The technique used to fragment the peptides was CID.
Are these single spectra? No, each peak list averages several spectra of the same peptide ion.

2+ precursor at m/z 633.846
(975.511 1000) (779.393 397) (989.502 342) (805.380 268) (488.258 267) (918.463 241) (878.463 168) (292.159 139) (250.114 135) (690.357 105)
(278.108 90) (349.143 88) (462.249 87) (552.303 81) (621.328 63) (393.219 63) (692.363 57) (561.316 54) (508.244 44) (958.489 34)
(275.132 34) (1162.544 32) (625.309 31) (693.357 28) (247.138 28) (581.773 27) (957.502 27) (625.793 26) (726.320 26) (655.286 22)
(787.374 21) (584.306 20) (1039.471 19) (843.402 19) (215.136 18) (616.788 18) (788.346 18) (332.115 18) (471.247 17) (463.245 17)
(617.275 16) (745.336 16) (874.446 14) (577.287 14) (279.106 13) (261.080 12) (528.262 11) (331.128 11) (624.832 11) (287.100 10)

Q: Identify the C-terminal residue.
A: Arginine, R.

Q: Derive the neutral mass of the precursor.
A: The expression (m/z − 1.00728) × 2 evaluates to 1265.677 Da.

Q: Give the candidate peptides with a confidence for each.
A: YKPVSAIDAFR
Confidence in the match: 99%
Close rivals: -

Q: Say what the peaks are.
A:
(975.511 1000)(y9) (779.393 397)(y7) (989.502 342)(?) (805.380 268)(?) (488.258 267)(y9^2) (918.463 241)(?) (878.463 168)(y8) (292.159 139)(b2) (250.114 135)(?) (690.357 105)(?)
(278.108 90)(?) (349.143 88)(?) (462.249 87)(?) (552.303 81)(y10^2) (621.328 63)(y5) (393.219 63)(y3) (692.363 57)(y6) (561.316 54)(?) (508.244 44)(y4) (958.489 34)(y9-NH3)
(275.132 34)(b2-NH3) (1162.544 32)(?) (625.309 31)(?) (693.357 28)(y6 iso1) (247.138 28)(?) (581.773 27)(?) (957.502 27)(y9-H2O) (625.793 26)(?) (726.320 26)(?) (655.286 22)(?)
(787.374 21)(?) (584.306 20)(?) (1039.471 19)(?) (843.402 19)(?) (215.136 18)(?) (616.788 18)(?) (788.346 18)(?) (332.115 18)(?) (471.247 17)(b4-NH3) (463.245 17)(?)
(617.275 16)(?) (745.336 16)(?) (874.446 14)(b8) (577.287 14)(?) (279.106 13)(?) (261.080 12)(?) (528.262 11)(?) (331.128 11)(?) (624.832 11)(precursor-H2O^2) (287.100 10)(?)

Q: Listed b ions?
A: b2 and b8.